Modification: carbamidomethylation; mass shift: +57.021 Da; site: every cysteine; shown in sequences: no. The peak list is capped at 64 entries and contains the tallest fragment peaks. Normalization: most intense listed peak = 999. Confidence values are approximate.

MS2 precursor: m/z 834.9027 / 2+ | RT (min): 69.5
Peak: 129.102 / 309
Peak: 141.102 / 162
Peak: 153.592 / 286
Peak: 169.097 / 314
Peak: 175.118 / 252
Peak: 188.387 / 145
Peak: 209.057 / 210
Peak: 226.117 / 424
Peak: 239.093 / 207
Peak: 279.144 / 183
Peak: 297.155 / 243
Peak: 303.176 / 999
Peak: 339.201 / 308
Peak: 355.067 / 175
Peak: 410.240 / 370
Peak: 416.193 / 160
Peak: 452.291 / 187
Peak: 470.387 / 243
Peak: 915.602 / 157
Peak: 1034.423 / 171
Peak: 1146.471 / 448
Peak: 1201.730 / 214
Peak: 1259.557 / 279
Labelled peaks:
141.102: a2
169.097: b2
175.118: y1
226.117: PQ internal
279.144: b3-H2O
297.155: b3
303.176: y2
339.201: PQL internal
410.240: b4
1146.471: y8
1259.557: y9
Proposed peptide: APQLLICYEYDQR (confidence 0.99)
Monoisotopic mass: 1667.7977 Da
Precursor error: -4.1 ppm
Explained intensity: 62%
From protein: Thiopurine S-methyltransferase (tpm, A0A0K2GB89)
Location: 148-160
Order not shown by the fragments: A1-P2, I6-D11

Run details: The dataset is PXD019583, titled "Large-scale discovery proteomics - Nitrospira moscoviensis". Sample source (organism): Nitrospira moscoviensis. Recorded for this sample: run type: fraction series; strain: M-1; genome: NZ_CP011801.1; material: cells; medium: NOB mineral salts medium with nitrite; setting: membrane bioreactor, steady state; extract: soluble protein fraction, high pH reversed-phase fractionated; fraction: high pH fraction 4. Enzyme: trypsin. The instrument was Q Exactive.